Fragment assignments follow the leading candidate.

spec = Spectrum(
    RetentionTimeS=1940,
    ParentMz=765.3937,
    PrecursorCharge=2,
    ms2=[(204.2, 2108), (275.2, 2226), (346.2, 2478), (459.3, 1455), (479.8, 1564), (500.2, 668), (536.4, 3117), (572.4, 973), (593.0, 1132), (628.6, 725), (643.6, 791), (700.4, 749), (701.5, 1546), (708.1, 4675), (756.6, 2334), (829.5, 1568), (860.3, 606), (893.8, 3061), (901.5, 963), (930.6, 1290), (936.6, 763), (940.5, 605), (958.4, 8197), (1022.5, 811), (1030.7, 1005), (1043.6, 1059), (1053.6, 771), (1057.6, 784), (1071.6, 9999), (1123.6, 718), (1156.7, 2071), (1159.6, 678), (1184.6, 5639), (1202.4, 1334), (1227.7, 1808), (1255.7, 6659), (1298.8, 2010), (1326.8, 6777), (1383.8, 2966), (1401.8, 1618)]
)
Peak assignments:
ion	m/z
y2 +GK	204.2
y3 +A	275.2
y4 +A	346.2
y5 +L	459.3
y6 +L	572.4
y7 +E	701.5
y9 +AE	901.5
y10 +E	1030.7
y11 +E	1159.6
y13^2 +RV	708.1
b4	500.2
b6 +EA	700.4
b7 +E	829.5
b8 +E	958.4
b8^2	479.8
b9 +L	1071.6
b9^2	536.4
b10 +L	1184.6
b10^2	593.0
b11 +A	1255.7
b11^2	628.6
b12 +A	1326.8
b13 +G	1383.8
b8-H2O	940.5
b9-H2O	1053.6
a9	1043.6
a10	1156.7
a11	1227.7
a12	1298.8
parent-H2O^2	756.6
Top hit: DRVEEAEELLAAGK - almost certain, 99%
Modifications: none
Formula: C64H108N18O25
Calculated monoisotopic mass: 1528.7733 Da
Share of listed intensity explained: 87%
Bonds covered: 12 of 13
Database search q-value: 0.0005
Neutral mass: 1528.773 Da

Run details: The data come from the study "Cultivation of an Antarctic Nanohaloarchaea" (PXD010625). The proteins were cleaved with trypsin. Instrument: Orbitrap Fusion Lumos. MS2 resolution: low (0.5 m/z tolerance).